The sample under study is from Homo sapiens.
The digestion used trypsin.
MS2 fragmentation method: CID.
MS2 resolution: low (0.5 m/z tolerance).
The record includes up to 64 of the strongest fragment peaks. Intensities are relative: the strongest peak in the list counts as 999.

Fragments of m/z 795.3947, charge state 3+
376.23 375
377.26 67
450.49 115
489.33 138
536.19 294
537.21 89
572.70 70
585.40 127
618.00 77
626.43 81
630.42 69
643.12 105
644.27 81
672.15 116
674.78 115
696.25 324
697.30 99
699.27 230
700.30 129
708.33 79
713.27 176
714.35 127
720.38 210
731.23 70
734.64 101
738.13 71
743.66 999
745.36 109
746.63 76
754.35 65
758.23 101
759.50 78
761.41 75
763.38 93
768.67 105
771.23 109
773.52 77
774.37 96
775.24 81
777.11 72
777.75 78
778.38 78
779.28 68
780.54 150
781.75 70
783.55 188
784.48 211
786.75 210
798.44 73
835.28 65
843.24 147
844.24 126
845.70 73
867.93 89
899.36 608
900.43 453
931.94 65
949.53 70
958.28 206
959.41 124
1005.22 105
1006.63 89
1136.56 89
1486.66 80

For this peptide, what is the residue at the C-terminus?
Lysine, K.

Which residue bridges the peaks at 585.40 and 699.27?
gap=113.87; residue=asparagine (N); residue mass=114.04

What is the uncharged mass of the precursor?
2383.162 Da, the result of (m/z minus 1.00728) times 3.

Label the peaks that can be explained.
376.23 y1, 377.26 y1 iso1, 536.19 y2, 537.21 y2 iso1, 572.70 y6++, 585.40 b3, 630.42 y7++, 696.25 y3, 697.30 y3 iso1, 699.27 b4, 700.30 b4 iso1, 743.66 y9++, 771.23 b11++, 798.44 b5, 843.24 y4, 899.36 b6, 958.28 y5, 959.41 y5 iso1

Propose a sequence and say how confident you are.
1. [TMT6plex]-ELLNVTPEDWDFC[Carbamidomethyl]C[Carbamidomethyl]K[TMT6plex] (confidence 99%)